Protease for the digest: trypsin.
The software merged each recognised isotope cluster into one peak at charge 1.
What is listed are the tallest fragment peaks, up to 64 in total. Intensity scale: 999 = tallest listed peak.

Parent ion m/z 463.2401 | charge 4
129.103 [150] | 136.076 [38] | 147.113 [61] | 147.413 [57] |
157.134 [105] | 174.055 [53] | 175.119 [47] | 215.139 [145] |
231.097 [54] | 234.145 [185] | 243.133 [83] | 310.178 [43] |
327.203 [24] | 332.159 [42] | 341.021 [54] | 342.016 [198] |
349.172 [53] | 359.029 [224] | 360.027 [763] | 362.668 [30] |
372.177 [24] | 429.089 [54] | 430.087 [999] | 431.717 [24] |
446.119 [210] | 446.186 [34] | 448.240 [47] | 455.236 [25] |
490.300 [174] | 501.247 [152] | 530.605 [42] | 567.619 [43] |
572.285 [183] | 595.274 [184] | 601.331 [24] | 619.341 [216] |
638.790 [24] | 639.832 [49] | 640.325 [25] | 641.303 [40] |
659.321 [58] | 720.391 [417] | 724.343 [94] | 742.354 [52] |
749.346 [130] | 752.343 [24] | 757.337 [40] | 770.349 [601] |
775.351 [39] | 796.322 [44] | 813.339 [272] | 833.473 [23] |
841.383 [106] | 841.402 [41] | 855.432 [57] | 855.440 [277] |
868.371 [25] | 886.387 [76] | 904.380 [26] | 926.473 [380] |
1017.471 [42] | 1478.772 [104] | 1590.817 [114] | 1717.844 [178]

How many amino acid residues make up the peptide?
Length: 16 residues.

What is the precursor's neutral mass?
The value is 1848.931 Da, the product of (m/z − 1.00728) and 4.

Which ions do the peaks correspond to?
y1-H2O 129.103
y1 147.113
a2 215.139
b2 243.133
y5 2+ 310.178
b3 372.177
internal KDDS 446.186
y4 490.300
b5 572.285
y5-H2O 601.331
y5 619.341
y11 2+ 639.832
y6 720.391
b13 2+ 724.343
y7 833.473
b9 1017.471
y13 1478.772

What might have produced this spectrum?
{"LEESLKDDSLTESQKK": 0.99}

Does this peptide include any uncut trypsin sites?
2, after K6 and K15.

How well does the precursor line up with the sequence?
That is an error of -0.2 ppm, since the calculated m/z is 463.2402.